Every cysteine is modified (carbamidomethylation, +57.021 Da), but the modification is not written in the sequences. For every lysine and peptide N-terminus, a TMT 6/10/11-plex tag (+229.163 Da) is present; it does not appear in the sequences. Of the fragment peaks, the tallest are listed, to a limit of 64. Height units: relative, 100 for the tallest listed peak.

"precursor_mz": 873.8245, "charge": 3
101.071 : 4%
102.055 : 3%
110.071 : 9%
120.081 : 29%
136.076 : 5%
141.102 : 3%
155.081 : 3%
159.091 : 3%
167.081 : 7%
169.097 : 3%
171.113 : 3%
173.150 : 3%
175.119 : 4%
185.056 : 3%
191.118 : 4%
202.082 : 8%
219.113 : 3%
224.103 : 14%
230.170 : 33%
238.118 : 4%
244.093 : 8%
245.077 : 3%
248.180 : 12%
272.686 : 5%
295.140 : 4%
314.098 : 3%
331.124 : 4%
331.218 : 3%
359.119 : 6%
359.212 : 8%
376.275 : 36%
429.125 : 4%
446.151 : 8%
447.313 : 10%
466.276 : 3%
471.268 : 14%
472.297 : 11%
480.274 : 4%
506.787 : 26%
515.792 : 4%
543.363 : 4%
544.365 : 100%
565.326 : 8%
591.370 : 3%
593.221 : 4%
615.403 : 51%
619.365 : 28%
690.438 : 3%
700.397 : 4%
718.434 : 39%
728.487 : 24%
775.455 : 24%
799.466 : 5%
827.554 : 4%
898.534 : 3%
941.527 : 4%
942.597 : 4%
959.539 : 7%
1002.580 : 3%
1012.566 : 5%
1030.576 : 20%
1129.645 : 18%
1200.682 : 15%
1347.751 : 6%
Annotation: 376.275 [y1], 447.313 [y2], 544.365 [y3], 272.686 [y3^2], 615.403 [y4], 728.487 [y5], 827.554 [y6], 359.212 [b1], 472.297 [b2], 619.365 [b3], 718.434 [b4], 775.455 [b5], 959.539 [b7], 1030.576 [b8], 1129.645 [b9], 1200.682 [b10], 1347.751 [b11], 941.527 [b7-18], 1012.566 [b8-18], 331.218 [a1], 591.370 [a3], 690.438 [a4], 1002.580 [a8], 141.102 [int(AP-28)], 155.081 [int(GP)], 169.097 [int(AP)], 171.113 [int(AV)], 191.118 [int(AF-28)], 202.082 [int(SN)], 219.113 [int(AF)], 244.093 [int(NE)], 245.077 [int(ED)], 331.124 [int(SNE)], 359.119 [int(NED)], 446.151 [int(SNED)], 102.055 [immonium E], 120.081 [immonium F], 230.170 [whole tag]
Potential peptides:
1. ELFVGPSAVAFSNEDVIAPAK, 0.90
Modified residues: only the fixed ones; Molecular formula: C115[13C]8H193N25[15N]2O35; Calculated monoisotopic mass: 2618.4361 Da; Mass error: +5.9 ppm; Backbone bonds with an ion: 16 of 20; Precursor neutral mass: 2618.452 Da

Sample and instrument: Protein cleavage by trypsin. Precursors were fragmented using HCD; instrument: Q Exactive.